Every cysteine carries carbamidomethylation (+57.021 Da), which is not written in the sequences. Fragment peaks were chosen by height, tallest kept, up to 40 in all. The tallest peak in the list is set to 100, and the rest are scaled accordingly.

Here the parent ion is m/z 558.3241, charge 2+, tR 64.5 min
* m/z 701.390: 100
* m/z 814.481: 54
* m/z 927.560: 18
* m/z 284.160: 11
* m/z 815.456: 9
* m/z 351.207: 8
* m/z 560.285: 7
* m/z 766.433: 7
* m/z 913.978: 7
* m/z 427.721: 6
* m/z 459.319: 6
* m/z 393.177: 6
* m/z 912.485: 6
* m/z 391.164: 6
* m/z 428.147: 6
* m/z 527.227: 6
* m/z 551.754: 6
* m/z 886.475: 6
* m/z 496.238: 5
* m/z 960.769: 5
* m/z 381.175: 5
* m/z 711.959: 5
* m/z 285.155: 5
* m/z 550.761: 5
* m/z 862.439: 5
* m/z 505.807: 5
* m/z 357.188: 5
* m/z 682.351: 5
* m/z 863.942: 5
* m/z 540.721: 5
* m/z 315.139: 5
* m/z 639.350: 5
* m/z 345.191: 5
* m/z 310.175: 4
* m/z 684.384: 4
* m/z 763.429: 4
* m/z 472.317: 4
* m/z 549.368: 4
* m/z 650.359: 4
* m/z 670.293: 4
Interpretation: STLINELVAR, probability 90%
Intensity explained: 52%
Cleavages seen: 3 of 9
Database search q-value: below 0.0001
Observed mass: 1114.634 Da
Stretches of unproven order: S1-T2, N5-R10
Labelled peaks:
  701.39 y6
  351.21 y6(2+)
  814.48 y7
  927.56 y8
  505.81 y9-H2O(2+)
  284.16 b3-H2O

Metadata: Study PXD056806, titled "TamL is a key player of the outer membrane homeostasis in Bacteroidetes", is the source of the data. The sample derives from Flavobacterium johnsoniae. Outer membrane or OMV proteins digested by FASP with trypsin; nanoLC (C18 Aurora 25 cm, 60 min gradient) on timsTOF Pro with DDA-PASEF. Conditions of this sample: medium: CYE medium. enzyme=trypsin. The measurements were made on timsTOF Pro.